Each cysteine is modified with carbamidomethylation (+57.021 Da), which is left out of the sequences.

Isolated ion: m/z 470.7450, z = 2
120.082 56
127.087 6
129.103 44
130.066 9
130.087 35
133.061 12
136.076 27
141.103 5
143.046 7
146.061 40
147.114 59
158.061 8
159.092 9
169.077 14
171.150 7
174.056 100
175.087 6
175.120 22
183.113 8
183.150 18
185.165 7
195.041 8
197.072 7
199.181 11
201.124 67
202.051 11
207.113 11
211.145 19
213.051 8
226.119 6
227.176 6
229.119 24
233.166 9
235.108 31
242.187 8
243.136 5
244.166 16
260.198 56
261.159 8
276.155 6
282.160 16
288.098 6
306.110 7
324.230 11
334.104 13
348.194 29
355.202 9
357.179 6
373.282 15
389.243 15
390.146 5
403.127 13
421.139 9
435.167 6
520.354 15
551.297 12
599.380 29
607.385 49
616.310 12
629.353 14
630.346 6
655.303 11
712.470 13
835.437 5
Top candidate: DW[Dioxidation]SFILK [0.90]
PTMs: dioxidation on W2
Error: +5.6 ppm
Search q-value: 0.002
Stretches of unproven order: D1-W2
Fragment matches: {"y1": 147.114, "y2": 260.198, "F immonium": 120.082, "y5": 607.385, "y1-H2O": 129.103, "y1-NH3": 130.087, "SFI internal": 348.194, "y3": 373.282, "y4": 520.354, "b3-H2O": 403.127, "b2": 334.104, "b3": 421.139, "W immonium": 159.092, "y2-H2O": 242.187, "a2": 306.110}

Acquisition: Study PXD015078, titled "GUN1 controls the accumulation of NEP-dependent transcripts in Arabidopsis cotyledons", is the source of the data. Sample from Arabidopsis thaliana. Sample conditions: strain: Col-0; genotype: wild type; material: seedlings (cotyledons); treatment: none (no lincomycin); time: 6 days after sowing; extract: soluble protein fraction. The digestion used trypsin. What were the spectra measured on? Q Exactive.